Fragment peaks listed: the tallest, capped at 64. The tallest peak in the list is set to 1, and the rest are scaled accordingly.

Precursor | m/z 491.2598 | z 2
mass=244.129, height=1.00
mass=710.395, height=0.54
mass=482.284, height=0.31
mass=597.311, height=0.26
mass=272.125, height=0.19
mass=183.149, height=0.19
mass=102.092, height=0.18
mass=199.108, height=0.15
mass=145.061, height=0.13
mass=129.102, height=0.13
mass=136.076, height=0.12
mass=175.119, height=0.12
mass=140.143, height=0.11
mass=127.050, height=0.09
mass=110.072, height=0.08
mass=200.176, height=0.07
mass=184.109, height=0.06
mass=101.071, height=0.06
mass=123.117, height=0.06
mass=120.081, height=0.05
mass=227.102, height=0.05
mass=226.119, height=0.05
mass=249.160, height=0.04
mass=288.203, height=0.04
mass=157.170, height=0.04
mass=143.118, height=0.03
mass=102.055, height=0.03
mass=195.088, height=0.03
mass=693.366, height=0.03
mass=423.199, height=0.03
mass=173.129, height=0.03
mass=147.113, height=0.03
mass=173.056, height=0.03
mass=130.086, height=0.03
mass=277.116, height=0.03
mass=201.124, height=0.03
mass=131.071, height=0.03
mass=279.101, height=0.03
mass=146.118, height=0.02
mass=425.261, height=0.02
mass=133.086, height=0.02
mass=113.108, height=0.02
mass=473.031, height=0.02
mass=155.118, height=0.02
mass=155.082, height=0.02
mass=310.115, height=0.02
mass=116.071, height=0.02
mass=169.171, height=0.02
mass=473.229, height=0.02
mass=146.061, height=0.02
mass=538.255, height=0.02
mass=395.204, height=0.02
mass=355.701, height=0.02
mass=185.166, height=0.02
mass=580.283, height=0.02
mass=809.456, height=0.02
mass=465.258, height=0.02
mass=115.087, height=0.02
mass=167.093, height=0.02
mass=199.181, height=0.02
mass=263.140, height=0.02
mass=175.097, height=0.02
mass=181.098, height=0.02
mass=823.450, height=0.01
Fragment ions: immonium H (110.072); a1 (145.061); int. GH-CO (167.093); b1 (173.056); y1 (175.119); int. GH (195.088); a2 (244.129); b2 (272.125); y2 (288.203); int. DGH (310.115); y6++ (355.701); int. LDGH (423.199); y3 (425.261); y4-NH3 (465.258); y4 (482.284); y5-NH3 (580.283); y5 (597.311); y6-NH3 (693.366); y6 (710.395); y7 (809.456)
Candidate: [Carbamidomethyl]-DVLDGHLR 80%; or D[Carbamidomethyl]VLDGHLR 5%
The peaks do not settle the modification site.
From protein: Desmoplakin (DSP, P15924) | Position in protein: 1638-1645 | Taxon: Homo sapiens | Measured neutral mass: 980.505 Da

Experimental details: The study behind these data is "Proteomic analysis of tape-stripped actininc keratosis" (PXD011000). The specimen is from Homo sapiens. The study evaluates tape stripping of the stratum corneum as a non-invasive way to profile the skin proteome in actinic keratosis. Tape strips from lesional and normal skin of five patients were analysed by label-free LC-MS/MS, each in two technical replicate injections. The sample: material: skin stratum corneum (tape strip); clinical group: normal skin. Enzyme used for proteolysis: trypsin. Measured on Q Exactive (HCD).